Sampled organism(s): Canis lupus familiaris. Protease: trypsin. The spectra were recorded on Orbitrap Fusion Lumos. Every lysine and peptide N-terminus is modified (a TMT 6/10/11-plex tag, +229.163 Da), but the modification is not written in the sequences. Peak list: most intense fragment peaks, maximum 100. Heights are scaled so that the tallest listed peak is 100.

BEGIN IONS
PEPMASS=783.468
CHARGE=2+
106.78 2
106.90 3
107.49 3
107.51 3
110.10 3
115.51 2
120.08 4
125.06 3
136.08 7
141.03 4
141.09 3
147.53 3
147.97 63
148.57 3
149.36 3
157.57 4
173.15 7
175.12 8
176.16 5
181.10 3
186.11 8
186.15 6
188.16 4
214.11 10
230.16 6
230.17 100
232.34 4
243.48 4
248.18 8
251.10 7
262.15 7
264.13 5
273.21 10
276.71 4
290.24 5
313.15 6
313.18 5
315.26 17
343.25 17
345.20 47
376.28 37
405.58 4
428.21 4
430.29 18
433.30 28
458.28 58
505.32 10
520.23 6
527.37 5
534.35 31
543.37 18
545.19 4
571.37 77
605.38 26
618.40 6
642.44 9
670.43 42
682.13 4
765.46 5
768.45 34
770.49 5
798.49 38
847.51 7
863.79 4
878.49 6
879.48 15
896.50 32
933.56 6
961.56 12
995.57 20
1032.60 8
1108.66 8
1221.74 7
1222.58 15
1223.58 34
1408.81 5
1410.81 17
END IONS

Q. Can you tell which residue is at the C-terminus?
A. K, that is, lysine.

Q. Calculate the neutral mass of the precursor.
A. 1564.921 Da, found by subtracting 1.00728 from the m/z and multiplying the difference by 2.

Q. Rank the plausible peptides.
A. DLLVQYATGK, confident

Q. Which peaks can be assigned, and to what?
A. immonium Y at 136.08, whole tag at 230.17, b1 at 345.20, y1 at 376.28, a2 at 430.29, y2 at 433.30, b2 at 458.28, y3 at 534.35, a3 at 543.37, b3 at 571.37, y4 at 605.38, a4 at 642.44, b4 at 670.43, y5 at 768.45, a5 at 770.49, b5 at 798.49, y6-H2O at 878.49, y6-NH3 at 879.48, y6 at 896.50, a6 at 933.56, b6 at 961.56, y7 at 995.57, b7 at 1032.60, y8 at 1108.66, y9 at 1221.74